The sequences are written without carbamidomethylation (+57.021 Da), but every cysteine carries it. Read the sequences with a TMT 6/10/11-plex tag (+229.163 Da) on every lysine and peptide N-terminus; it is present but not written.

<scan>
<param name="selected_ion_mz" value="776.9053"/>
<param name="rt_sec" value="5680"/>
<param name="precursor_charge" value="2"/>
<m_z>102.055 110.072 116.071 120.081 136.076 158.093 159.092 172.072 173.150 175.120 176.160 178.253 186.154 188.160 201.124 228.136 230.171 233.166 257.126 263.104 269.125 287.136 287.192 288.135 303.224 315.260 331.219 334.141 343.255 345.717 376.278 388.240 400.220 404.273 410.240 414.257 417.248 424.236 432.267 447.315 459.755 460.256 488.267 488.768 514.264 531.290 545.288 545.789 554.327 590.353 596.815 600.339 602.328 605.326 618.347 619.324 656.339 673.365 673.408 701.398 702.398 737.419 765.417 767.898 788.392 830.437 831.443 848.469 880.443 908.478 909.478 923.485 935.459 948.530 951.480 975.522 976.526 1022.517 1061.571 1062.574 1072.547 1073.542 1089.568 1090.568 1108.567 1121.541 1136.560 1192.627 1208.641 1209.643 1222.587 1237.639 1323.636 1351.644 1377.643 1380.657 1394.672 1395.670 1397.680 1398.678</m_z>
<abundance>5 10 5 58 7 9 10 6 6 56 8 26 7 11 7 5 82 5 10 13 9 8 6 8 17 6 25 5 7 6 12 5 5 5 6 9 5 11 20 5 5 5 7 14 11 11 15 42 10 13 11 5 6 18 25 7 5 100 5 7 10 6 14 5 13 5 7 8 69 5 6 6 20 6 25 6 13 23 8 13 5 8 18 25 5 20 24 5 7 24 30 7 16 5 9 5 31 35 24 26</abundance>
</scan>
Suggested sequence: TTWFDAANLER [very high]
Modifications: only the fixed ones; Molecular formula: C67[13C]4H106N17[15N]O21; Explained intensity: 55%; Bonds covered: 9 of 10; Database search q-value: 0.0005; Measured neutral mass: 1551.796 Da; Termini: one end was not made by the enzyme; Order not fixed by the main ion series: L9-E10
Peak identities:
y1	175.120
y3	417.248
y4	531.290
y5	602.328
y6	673.365
y7	788.392
y8	935.459
y9	1121.541
y10	1222.587
b1	331.219
b2	432.267
b3	618.347
b4	765.417
b5	880.443
b6	951.480
b7	1022.517
b8	1136.560
y1-NH3	158.093
y2-NH3	287.136
y3-NH3	400.220
y4-NH3	514.264
y6-NH3	656.339
b2-H2O	414.257
b3-H2O	600.339
a1	303.224
a2	404.273
a3	590.353
a4	737.419
a6	923.485
a8	1108.567
prec-H2O++	767.898
internal-NL	228.136
internal-AAN	257.126
internal-FD	263.104
internal-TW	288.135
internal-FDA	334.141
imm E	102.055
imm F	120.081
imm W	159.092
intact tag	230.171

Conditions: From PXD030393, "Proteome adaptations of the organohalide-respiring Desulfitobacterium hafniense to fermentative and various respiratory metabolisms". Source species: Desulfitobacterium hafniense DCB-2. Sample conditions: strain: DCB-2; material: cells; extract: OFF-Gel peptide fraction; fraction: 02. Protease used: trypsin. Mass spectrometer: Orbitrap Fusion Lumos. Fragmentation method: HCD.